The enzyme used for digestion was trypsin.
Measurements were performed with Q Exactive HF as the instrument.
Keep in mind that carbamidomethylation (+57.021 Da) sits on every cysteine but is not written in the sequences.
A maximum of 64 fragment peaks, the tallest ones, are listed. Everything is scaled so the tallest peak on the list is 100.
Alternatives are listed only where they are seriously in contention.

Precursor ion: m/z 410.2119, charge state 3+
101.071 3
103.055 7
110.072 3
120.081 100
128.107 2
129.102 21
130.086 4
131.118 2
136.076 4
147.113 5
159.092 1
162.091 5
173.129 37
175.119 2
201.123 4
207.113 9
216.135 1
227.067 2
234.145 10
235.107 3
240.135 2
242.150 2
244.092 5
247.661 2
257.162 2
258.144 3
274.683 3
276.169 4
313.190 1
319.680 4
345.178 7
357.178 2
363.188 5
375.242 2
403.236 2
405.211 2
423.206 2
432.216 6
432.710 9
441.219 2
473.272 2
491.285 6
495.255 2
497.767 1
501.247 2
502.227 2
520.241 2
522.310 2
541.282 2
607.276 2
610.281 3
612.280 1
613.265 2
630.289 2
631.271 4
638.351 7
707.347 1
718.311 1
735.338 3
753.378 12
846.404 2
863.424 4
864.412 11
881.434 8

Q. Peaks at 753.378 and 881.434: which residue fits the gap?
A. Measured gap 128.056 versus residue mass 128.059: a match to glutamine (Q).

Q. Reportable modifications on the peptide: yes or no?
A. No modifications to list.

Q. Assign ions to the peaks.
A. 101.071 (Imm-Q); 120.081 (Imm-F); 129.102 (y1-H2O); 130.086 (y1-NH3); 147.113 (y1); 173.129 (internal SI-CO); 201.123 (internal SI); 207.113 (a2); 216.135 (y2-H2O); 234.145 (y2); 235.107 (b2); 240.135 (internal KE-H2O); 242.150 (internal IQ); 244.092 (internal QD); 258.144 (internal KE); 319.680 (y5^2+); 345.178 (y3-H2O); 357.178 (internal IQD); 363.188 (y3); 405.211 (internal FKE); 432.216 (y7-H2O^2+); 432.710 (y7-NH3^2+); 441.219 (y7^2+); 473.272 (y4-H2O); 491.285 (y4); 497.767 (y8^2+); 520.241 (internal DFKE); 541.282 (y9^2+); 638.351 (y5); 753.378 (y6); 863.424 (y7-H2O); 864.412 (y7-NH3); 881.434 (y7)

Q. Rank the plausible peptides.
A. FSIQDFKESK [99%]
Another precursor seems to contribute: FKVFVDGYQK [z=3] - 276.169 (b2); 375.242 (b3); 495.255 (y4); 522.310 (b4); 610.281 (y5)